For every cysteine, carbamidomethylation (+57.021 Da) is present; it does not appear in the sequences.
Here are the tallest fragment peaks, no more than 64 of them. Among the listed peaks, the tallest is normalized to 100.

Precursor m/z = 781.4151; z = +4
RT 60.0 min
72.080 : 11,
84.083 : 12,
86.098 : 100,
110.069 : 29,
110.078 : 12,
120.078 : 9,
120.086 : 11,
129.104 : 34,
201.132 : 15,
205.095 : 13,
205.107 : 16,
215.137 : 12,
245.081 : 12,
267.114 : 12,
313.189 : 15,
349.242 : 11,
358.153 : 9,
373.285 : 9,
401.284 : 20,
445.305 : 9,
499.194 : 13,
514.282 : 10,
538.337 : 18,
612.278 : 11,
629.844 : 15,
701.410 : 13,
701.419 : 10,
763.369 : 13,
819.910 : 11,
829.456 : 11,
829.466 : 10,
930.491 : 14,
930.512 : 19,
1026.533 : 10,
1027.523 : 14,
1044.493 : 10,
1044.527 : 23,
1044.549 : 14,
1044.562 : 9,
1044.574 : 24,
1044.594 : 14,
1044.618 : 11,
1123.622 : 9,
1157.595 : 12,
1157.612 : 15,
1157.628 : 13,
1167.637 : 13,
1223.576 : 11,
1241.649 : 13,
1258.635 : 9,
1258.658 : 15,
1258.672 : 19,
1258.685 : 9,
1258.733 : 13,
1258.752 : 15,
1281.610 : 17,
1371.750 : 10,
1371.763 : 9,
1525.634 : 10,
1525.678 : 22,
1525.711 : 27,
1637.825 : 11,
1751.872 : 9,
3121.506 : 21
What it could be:
1. TMEHLGLKEEIEDILITLNTQYHLIR, 99%
Mods: none; Formula: C139H228N36O43S; Calculated mass: 3121.6482 Da; Bond coverage: 13 of 25; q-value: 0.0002; From protein: Roadblock/LC7 domain-containing protein (SGL43_06853, A0ABM9H811); Taxon: Streptomyces globisporus; Residues whose order the peaks leave open: T1-H4, G6-D13, L24-R26
Fragment ions:
72.080 : 11 ?,
84.083 : 12 ?,
86.098 : 100 immonium L/I,
110.069 : 29 immonium H,
110.078 : 12 ?,
120.078 : 9 ?,
120.086 : 11 ?,
129.104 : 34 ?,
201.132 : 15 ?,
205.095 : 13 ?,
205.107 : 16 ?,
215.137 : 12 ?,
245.081 : 12 ?,
267.114 : 12 ?,
313.189 : 15 ?,
349.242 : 11 ?,
358.153 : 9 ?,
373.285 : 9 ?,
401.284 : 20 y_3,
445.305 : 9 ?,
499.194 : 13 b_4,
514.282 : 10 ?,
538.337 : 18 y_4,
612.278 : 11 b_5,
629.844 : 15 y_10(2+),
701.410 : 13 y_5,
701.419 : 10 ?,
763.369 : 13 b_13(2+),
819.910 : 11 b_14(2+),
829.456 : 11 ?,
829.466 : 10 y_6,
930.491 : 14 ?,
930.512 : 19 y_7,
1026.533 : 10 y_8-H2O,
1027.523 : 14 y_8-NH3,
1044.493 : 10 ?,
1044.527 : 23 ?,
1044.549 : 14 ?,
1044.562 : 9 y_8,
1044.574 : 24 ?,
1044.594 : 14 ?,
1044.618 : 11 ?,
1123.622 : 9 ?,
1157.595 : 12 ?,
1157.612 : 15 ?,
1157.628 : 13 y_9,
1167.637 : 13 ?,
1223.576 : 11 ?,
1241.649 : 13 y_10-NH3,
1258.635 : 9 ?,
1258.658 : 15 ?,
1258.672 : 19 ?,
1258.685 : 9 y_10,
1258.733 : 13 ?,
1258.752 : 15 ?,
1281.610 : 17 ?,
1371.750 : 10 ?,
1371.763 : 9 y_11,
1525.634 : 10 ?,
1525.678 : 22 ?,
1525.711 : 27 b_13,
1637.825 : 11 ?,
1751.872 : 9 b_15,
3121.506 : 21 ?

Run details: Source species: Streptomyces globisporus. The digesting enzyme was trypsin. Tandem mass spectra were obtained on TripleTOF 5600.